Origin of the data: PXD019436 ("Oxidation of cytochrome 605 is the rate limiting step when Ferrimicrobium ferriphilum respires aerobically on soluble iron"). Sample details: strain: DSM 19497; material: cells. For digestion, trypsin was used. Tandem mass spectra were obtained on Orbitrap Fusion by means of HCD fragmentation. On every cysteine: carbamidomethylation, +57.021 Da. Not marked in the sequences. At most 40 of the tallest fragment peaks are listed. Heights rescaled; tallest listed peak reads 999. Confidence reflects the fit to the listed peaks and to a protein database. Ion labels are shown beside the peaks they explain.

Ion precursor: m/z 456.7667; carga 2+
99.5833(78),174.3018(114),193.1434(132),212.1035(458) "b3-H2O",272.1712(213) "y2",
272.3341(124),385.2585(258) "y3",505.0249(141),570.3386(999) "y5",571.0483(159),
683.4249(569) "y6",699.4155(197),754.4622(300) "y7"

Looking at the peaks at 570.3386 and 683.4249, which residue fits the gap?
With a residue mass of 113.0841, leucine or isoleucine (L/I) matches the gap of 113.0863.

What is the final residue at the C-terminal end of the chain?
R (arginine).

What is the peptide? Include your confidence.
ASALNALPR - 99%

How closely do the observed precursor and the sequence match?
With a calculated m/z of 456.7667, the error comes to 0.0 ppm.

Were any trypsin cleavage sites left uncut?
No.

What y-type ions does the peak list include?
y2, y3, y5, y6 and y7.